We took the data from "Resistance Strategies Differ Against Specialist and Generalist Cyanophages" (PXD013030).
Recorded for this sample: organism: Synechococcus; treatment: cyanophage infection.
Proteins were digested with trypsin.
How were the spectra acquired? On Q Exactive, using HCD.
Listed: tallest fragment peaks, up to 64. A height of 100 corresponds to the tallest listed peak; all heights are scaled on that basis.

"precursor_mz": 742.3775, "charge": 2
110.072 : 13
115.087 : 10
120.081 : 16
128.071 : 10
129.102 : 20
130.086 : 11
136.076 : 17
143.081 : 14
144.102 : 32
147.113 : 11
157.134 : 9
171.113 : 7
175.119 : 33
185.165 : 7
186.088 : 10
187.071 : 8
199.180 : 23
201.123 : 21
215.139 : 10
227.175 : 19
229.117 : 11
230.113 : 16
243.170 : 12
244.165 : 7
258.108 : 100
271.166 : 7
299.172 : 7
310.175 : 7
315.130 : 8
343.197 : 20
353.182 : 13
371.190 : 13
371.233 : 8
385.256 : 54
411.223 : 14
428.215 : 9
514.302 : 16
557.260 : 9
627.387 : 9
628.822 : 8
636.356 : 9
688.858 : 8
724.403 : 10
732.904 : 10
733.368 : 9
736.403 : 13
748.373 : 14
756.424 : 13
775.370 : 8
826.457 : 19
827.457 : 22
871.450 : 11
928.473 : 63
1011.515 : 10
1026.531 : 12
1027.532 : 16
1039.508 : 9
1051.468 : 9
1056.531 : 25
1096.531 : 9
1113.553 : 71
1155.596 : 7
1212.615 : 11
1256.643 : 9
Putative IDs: {"AADLGQGDELEPIR": 0.90}
Mods: none; Elemental formula: C62H102N18O24; Matched intensity: 55%; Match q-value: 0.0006; Neutral mass: 1482.740 Da; Specificity: one end was not made by the enzyme
Ion assignments:
175.12 → y1 +R
385.26 → y3 +PI
514.30 → y4 +E
627.39 → y5 +L
756.42 → y6 +E
871.45 → y7 +D
928.47 → y8 +G
1056.53 → y9 +Q
1113.55 → y10 +G
143.08 → b2 +AA
258.11 → b3 +D
371.19 → b4 +L
428.22 → b5 +G
1039.51 → y9-17
1096.53 → y10-17
353.18 → b4-18
115.09 → a2
230.11 → a3
343.20 → a4
733.37 → prec-18^2
171.11 → internal LG
186.09 → internal GQ
187.07 → internal AD
201.12 → internal DL-28
229.12 → internal DL
299.17 → internal LGQ